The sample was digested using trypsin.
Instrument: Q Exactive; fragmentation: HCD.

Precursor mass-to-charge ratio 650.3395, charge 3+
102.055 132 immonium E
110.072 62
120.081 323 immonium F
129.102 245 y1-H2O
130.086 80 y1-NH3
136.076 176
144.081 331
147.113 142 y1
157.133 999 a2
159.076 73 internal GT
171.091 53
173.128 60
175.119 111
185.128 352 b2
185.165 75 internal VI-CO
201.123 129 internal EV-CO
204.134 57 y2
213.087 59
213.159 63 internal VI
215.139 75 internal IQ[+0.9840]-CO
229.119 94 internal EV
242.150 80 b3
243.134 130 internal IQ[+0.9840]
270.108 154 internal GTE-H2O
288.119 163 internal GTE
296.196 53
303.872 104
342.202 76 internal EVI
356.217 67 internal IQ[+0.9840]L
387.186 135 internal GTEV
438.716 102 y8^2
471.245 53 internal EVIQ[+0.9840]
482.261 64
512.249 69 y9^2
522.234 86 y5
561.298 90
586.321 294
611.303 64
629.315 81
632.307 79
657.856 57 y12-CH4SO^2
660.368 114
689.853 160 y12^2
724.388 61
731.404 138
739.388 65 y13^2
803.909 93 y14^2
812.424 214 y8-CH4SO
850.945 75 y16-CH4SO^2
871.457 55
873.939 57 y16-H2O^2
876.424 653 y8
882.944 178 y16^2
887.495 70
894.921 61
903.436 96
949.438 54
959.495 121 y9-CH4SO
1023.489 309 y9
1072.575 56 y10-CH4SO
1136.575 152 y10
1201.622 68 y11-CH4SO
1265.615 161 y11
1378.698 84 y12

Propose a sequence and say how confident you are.
ALGTEVIQ[+0.9840]LFPEKGNM[+15.9949]GK - 99%

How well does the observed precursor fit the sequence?
From the calculated m/z, 650.3398, an error of -0.5 ppm follows.

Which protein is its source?
Apoptosis-inducing factor 1, mitochondrial (AIFM1, O95831), residues 325 to 342.

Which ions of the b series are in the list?
b2 and b3.